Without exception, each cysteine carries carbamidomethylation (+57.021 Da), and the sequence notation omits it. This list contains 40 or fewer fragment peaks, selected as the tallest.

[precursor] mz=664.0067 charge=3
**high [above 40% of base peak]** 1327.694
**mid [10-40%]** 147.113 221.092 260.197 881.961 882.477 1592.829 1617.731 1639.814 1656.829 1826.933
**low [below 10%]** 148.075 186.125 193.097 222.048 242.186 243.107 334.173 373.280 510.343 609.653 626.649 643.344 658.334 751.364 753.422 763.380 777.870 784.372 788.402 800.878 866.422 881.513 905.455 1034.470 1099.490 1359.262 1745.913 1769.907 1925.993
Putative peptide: YGLNQM(ox)KEEKENHILK (0.99)
Modifications: oxidation on M6
Chemical formula: C86H140N24O28S
Calculated mass: 1988.9990 Da
Precursor mass error: -0.3 ppm
Bond coverage: 9 of 15
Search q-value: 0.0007
Protein match: Plasma membrane ATPase (SMACR_02399, A0A8S8ZI81)
Residues: 102-117
Residues whose order the peaks leave open: N4-E9, E11-N12
Peak identities: 147.113 y1, 193.097 a2, 221.092 b2, 242.186 y2-H2O, 243.107 internal NQ, 260.197 y2, 334.173 b3, 373.280 y3, 510.343 y4, 609.653 y15 3+, 658.334 p-NH3 3+, 753.422 y6, 763.380 y12-NH3 2+, 881.513 y7, 905.455 y15-NH3 2+, 1592.829 y13-CH4SO, 1617.731 b13, 1639.814 y13-NH3, 1656.829 y13, 1769.907 y14, 1826.933 y15

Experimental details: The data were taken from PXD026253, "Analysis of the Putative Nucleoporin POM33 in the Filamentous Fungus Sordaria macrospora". Biological source: Sordaria macrospora. The study asks which proteins interact with the putative nucleoporin POM33 in Sordaria macrospora, and whether it anchors the STRIPAK complex. TagRFP-T pulldowns from a POM33-TagRFP-T complemented deletion strain were compared with a free TagRFP-T control strain, with three biological replicates in two independent experiments, followed by label-free quantification. Mycelium grown 3 d in liquid BMM; anti-TagRFP-T immunoprecipitation on Protein G Dynabeads; SDS-PAGE, lanes cut into 4 pieces, tryptic in-gel digestion, C18 StageTips; nanoLC C18 94 min gradient, Q Exactive HF, top10 HCD DDA; MaxQuant LFQ. Conditions of this sample: material: mycelium; medium: biomalt maize medium (BMM), liquid; time: 3 days growth; extract: anti-TagRFP-T pulldown, in-gel tryptic digest. The protease used was trypsin. These spectra were measured on Q Exactive HF. Processing: isotope clusters collapsed and converted to charge 1; other peaks left as measured.